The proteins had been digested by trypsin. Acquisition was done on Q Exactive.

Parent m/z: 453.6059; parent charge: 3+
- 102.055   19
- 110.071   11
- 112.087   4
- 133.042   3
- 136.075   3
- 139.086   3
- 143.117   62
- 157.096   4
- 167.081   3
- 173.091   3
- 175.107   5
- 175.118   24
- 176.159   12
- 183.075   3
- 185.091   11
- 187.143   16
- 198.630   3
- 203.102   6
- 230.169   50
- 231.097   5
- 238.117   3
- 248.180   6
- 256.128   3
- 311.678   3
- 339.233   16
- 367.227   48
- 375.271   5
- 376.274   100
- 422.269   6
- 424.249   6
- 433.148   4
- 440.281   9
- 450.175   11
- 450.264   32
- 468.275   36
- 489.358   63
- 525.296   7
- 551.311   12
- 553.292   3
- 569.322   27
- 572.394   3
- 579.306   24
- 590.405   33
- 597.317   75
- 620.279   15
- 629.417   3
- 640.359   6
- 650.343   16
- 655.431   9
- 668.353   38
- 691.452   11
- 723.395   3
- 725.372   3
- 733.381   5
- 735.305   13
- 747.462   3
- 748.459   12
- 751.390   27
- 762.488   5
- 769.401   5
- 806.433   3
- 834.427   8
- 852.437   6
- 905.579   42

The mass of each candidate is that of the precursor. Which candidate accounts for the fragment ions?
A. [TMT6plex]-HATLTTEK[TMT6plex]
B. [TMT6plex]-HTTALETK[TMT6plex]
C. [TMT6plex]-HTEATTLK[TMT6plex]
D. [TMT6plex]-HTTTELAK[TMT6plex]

Answer C: [TMT6plex]-HTEATTLK[TMT6plex]. Matches among the b and y ions: 2 for A, 5 for B, 10 for C and 4 for D.

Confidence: high, 99%
Ion assignments:
102.06 → immonium E
110.07 → immonium H
173.09 → int(AT)
175.11 → int(TT-28)
185.09 → int(TT-18)
203.10 → int(TT)
230.17 → whole tag
231.10 → int(TE)
339.23 → a(1)
367.23 → b(1)
376.27 → y(1)
440.28 → a(2)
450.26 → b(2)-18
468.28 → b(2)
489.36 → y(2)
569.32 → a(3)
572.39 → y(3)-18
579.31 → b(3)-18
590.41 → y(3)
597.32 → b(3)
640.36 → a(4)
650.34 → b(4)-18
668.35 → b(4)
691.45 → y(4)
751.39 → b(5)-18
762.49 → y(5)
769.40 → b(5)
852.44 → b(6)-18